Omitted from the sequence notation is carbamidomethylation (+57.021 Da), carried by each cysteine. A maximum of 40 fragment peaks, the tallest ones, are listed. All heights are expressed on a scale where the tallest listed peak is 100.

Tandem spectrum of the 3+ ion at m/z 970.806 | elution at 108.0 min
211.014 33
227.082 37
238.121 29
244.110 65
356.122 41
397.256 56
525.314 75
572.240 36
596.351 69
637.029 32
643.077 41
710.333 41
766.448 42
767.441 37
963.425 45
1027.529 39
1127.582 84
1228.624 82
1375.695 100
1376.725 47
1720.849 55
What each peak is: y12 at 1375.695, y10 at 1127.582, y11 at 1228.624, y5 at 525.314, y6 at 596.351, b2 at 244.110, y3 at 397.256, b9 at 963.425, y7 at 766.448, b6 at 572.240
Rank 1: WGEAGAEYVVESTGVFTTMEK[+42.0106]AGAHLK
Confidence in the match: 0.90
PTMs: acetylation on K21 | Elemental formula: C130H196N32O42S | Share of listed intensity explained: 60% | Bond coverage: 10 of 26 | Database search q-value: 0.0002 | Precursor neutral mass: 2909.396 Da | Residues whose order the peaks leave open: W1-G2, E3-A6, E7-V9, V10-V15, T18-E20, G23-A24, H25-K27

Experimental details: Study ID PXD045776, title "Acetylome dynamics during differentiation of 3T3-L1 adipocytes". The sample material stems from Mus musculus. Urea lysis, reduction, alkylation, trypsin digestion; acetyl-lysine peptide immunoaffinity enrichment (PTMScan kit); label-free nano-LC (C18, 170 min gradient) on Q Exactive HF, positive mode, data-dependent top 10 acquisition. The sample: strain: 3T3-L1; material: differentiating adipocyte cells; extract: acetyl-lysine peptide immunoaffinity enrichment. Proteins were proteolysed with trypsin. Measurements were performed with Q Exactive HF as the instrument.